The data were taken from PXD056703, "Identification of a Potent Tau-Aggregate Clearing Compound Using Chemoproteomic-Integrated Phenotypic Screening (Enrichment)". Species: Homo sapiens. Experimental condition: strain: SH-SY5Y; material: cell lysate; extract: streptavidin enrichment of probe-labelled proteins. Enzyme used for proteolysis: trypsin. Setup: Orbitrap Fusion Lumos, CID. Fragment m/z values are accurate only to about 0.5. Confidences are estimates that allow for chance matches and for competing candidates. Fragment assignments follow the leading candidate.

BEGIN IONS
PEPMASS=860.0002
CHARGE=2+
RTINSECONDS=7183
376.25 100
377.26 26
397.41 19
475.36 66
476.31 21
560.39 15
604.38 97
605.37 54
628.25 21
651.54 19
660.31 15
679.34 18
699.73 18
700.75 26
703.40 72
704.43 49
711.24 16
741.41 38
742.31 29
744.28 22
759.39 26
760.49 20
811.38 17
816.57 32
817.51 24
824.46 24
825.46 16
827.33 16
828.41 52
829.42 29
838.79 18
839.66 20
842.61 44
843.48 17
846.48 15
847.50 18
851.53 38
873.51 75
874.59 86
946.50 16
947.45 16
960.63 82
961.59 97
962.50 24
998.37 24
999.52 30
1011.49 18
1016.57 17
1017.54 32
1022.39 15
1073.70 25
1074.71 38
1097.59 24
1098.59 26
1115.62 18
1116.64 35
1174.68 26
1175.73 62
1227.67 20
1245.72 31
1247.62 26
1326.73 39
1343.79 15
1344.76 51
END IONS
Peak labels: 376.25 is y1 +K(tmt); 475.36 is y2 +V; 604.38 is y3 +E; 703.40 is y4 +V; 816.57 is y5 +L; 873.51 is y6 +G; 960.63 is y7 +S; 1073.70 is y8 +L; 1174.68 is y9 +T; 759.39 is b7; 846.48 is b8 +S; 1016.57 is b10 +GL; 1115.62 is b11 +V; 1343.79 is b13 +EV; 628.25 is b6-H2O; 741.41 is b7-H2O; 828.41 is b8-H2O; 1097.59 is b11-H2O; 377.26 is y1 M+1; 476.31 is y2 M+1; 829.42 is b8-H2O M+1
Likeliest peptide: LC(cam)SALTLSGLVEVK(tmt)
ID confidence: 99%
Modified residues: carbamidomethylation on C2 and a TMT 6/10/11-plex tag on K14; Elemental formula: C73[13C]4H136N17[15N]O23S; Precursor error: +0.4 ppm; Intensity explained: 41%; Order not fixed by the main ion series: L1-L5